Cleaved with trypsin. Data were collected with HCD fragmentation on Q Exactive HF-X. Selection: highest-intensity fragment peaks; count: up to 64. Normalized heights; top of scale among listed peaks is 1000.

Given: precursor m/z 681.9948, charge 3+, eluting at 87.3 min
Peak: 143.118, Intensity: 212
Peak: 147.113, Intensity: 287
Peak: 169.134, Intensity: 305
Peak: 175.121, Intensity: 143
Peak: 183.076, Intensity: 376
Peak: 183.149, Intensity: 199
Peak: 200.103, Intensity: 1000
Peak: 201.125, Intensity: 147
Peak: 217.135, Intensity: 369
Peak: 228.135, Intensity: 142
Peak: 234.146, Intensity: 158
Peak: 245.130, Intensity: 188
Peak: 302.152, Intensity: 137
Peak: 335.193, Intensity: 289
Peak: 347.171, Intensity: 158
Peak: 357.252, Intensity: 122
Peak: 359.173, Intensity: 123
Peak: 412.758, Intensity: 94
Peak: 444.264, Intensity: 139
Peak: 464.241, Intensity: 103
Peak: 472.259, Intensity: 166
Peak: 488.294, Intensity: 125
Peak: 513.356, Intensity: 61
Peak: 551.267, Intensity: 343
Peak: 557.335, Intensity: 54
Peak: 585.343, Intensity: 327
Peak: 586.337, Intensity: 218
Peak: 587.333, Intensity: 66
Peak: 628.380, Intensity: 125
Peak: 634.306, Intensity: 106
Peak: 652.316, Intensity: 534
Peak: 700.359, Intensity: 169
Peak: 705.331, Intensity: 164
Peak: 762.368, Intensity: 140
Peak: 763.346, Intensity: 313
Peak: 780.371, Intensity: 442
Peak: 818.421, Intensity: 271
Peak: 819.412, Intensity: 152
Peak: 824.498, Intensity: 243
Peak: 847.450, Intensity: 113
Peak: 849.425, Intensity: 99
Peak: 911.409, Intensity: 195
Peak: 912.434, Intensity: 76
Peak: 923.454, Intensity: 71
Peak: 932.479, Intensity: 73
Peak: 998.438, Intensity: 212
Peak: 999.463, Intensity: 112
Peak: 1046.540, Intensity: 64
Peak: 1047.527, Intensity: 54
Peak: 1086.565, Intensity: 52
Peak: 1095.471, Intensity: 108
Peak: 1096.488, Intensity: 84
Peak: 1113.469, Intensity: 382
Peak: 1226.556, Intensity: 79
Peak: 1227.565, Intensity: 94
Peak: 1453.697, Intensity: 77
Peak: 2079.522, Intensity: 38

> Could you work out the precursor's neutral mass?
Multiplying (m/z − 1.00728) by 3 gives a neutral mass of 2042.963 Da.

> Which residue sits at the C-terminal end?
Lysine (K).

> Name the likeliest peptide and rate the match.
AQFPFGGLLDSMQTSETSK
Posterior probability: 99%

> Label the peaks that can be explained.
147.113: y1, 183.076: b2-NH3, 200.103: b2, 217.135: internal FP-CO, 228.135: internal GGL, 234.146: y2, 245.130: internal FP, 302.152: internal PFG, 335.193: y3, 347.171: b3, 359.173: internal PFGG, 464.241: y4, 472.259: internal PFGGL, 551.267: y5, 585.343: internal PFGGLL, 634.306: y6-H2O, 652.316: y6, 705.331: b7, 762.368: y7-H2O, 763.346: y7-NH3, 780.371: y7, 818.421: b8, 911.409: y8, 998.438: y9, 1046.540: b10, 1095.471: y10-H2O, 1113.469: y10, 1226.556: y11, 1227.565: y11 isotope, 1453.697: y14

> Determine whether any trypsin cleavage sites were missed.
No missed cleavages.

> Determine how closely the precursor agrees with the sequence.
+0.3 ppm, based on a calculated m/z of 681.9946.

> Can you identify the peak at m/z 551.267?
The ion y5 gives the peak at m/z 551.267; it corresponds to the last 5 residues (SETSK), charge 1+.

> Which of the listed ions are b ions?
b2, b3, b7, b8 and b10.